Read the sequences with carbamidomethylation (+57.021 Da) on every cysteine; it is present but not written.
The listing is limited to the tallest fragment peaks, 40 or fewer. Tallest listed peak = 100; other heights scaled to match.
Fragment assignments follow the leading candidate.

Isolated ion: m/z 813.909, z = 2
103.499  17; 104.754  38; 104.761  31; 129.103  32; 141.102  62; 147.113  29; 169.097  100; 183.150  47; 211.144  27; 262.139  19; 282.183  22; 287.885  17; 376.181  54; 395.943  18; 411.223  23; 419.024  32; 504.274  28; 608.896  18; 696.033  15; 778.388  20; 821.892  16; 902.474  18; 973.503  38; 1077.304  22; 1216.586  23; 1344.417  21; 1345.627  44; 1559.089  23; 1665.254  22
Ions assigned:
ion	m/z
y1 +K	147.113
y2 +D	262.139
y3 +N	376.181
y4 +K	504.274
y8	902.474
y9 +A	973.503
y11 +NE	1216.586
y12 +E	1345.627
y14++ +PI	778.388
b2 +AP	169.097
b3 +I	282.183
b4 +E	411.223
y1-H2O	129.103
a2	141.102
internal PI-CO	183.150
internal PI	211.144
Possible peptides: {"APIENEANNGLKNDK": 0.99}
Modifications: none
Molecular formula: C67H111N21O26
Backbone bonds with an ion: 10 of 14
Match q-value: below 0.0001
Protein match: Peptidyl-prolyl cis-trans isomerase (L490_1506, A0ABR4RAL3)
Location: 115-129
Taxon: Bordetella bronchiseptica
Observed mass: 1625.803 Da
Residues the ladder does not order: N5-E6, N8-L11

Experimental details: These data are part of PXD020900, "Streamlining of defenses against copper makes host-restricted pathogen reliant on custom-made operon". Species sampled: Bordetella bronchiseptica. Protein digestion was performed with trypsin. Mass spectrometer: Q Exactive.